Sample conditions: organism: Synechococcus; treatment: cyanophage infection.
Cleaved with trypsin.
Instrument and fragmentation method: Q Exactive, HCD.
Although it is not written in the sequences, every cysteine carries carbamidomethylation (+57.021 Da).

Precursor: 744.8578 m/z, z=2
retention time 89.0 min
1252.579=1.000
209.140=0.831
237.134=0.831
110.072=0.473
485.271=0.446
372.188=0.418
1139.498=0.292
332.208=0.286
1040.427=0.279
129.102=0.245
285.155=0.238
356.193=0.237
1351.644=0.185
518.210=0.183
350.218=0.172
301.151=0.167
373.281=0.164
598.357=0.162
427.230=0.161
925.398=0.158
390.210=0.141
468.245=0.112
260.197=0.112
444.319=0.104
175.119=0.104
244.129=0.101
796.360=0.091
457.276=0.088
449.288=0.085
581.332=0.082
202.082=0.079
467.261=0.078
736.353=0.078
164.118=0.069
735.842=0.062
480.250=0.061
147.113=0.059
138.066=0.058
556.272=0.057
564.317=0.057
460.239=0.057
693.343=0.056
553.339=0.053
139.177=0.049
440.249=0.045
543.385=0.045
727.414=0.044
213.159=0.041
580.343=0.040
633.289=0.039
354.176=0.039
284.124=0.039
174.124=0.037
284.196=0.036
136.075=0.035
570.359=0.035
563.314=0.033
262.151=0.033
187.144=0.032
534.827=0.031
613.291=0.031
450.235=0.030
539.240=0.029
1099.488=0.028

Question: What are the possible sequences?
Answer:
1. HVLVDEYQDTNR: 0.99

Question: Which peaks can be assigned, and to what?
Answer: y1 = 175.119 | y3 = 390.210 | y5 = 633.289 | y6 = 796.360 | y7 = 925.398 | y8 = 1040.427 | y9 = 1139.498 | y10 = 1252.579 | y11 = 1351.644 | b2 = 237.134 | b3 = 350.218 | b4 = 449.288 | b5 = 564.317 | b3-H2O = 332.208 | a2 = 209.140 | precursor-H2O++ = 735.842 | precursor-NH3++ = 736.353 | int VL = 213.159 | imm(H) = 110.072 | imm(Y) = 136.075